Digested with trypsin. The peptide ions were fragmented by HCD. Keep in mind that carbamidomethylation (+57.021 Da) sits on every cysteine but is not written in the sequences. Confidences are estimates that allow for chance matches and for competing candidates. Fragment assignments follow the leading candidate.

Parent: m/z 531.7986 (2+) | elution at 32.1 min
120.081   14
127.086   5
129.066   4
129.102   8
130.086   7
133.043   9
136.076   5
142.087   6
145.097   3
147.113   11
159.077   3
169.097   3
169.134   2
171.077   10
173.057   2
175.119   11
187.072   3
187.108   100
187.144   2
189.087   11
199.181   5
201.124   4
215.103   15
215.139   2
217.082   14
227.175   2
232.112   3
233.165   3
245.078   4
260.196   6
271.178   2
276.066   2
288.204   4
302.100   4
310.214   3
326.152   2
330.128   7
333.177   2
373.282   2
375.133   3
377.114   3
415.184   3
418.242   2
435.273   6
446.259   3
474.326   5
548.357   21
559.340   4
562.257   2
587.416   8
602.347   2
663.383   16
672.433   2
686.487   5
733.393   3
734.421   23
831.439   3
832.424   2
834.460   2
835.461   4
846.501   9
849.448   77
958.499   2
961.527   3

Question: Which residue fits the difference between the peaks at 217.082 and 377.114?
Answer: Gap of 160.032 observed, consistent with residue mass 160.031 for cysteine (C) with carbamidomethylation.

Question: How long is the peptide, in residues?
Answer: Peptide length = 9 residues.

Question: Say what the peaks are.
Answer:
  147.113 y1 +K
  260.196 y2 +I
  373.282 y3 +L
  474.326 y4 +T
  587.416 y5 +L
  686.487 y6 +V
  846.501 y7 +C
  961.527 y8 +D
  217.082 b2 +TD
  377.114 b3 +C
  129.102 y1-H2O
  130.086 y1-NH3
  189.087 a2
  133.043 imm C(cam)

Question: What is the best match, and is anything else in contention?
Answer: TDCVLTLIK, probability 99%

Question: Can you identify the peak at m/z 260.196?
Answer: The identity of the m/z 260.196 peak is y2: the last 2 residues (IK), charge 1+.